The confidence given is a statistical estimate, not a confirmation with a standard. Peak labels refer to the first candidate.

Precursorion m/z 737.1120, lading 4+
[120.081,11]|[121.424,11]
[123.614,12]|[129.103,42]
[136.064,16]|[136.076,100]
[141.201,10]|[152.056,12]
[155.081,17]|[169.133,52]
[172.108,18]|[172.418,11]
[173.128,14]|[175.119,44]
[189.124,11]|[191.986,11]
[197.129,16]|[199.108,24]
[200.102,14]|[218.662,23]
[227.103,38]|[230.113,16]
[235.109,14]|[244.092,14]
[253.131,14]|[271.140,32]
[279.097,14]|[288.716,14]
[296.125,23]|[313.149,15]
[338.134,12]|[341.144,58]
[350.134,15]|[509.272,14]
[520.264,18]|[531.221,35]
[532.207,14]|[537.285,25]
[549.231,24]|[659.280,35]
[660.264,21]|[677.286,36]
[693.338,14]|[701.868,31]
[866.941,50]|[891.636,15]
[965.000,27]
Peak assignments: y(1) 175.119; y(4) 537.285; y(11)(2+) 701.868; y(14)(2+) 866.941; y(16)(2+) 965.000; b(2) 200.102; b(3) 271.140; b(5) 549.231; b(6) 677.286; y(4)-17 520.264; b(3)-18 253.131; b(5)-18 531.221; b(5)-17 532.207; b(6)-18 659.280; b(6)-17 660.264; a(2) 172.108; PV-28 internal 169.133; PV internal 197.129; TP internal 199.108; PE internal 227.103; TQ internal 230.113; AY internal 235.109; DQ internal 244.092; YD internal 279.097; DQP internal 341.144; AYD internal 350.134; imm(Y) 136.076
Rank 1: QAAYDQPENPVTQTPQEQRVQPHQR
Certainty: strong
Modifications: none
Matched intensity: 72%
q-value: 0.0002
Stretches of unproven order: Q1-A2, Y4-D5, P7-N9, P10-V11, T12-T14, P15-Q21, P22-Q24

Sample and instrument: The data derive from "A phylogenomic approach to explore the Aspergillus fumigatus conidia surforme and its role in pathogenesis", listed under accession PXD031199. Sample conditions: material: conidial surface peptides (trypsin shaving); medium: potato dextrose agar. The protease here was trypsin. Tandem mass spectra were obtained on Q Exactive HF.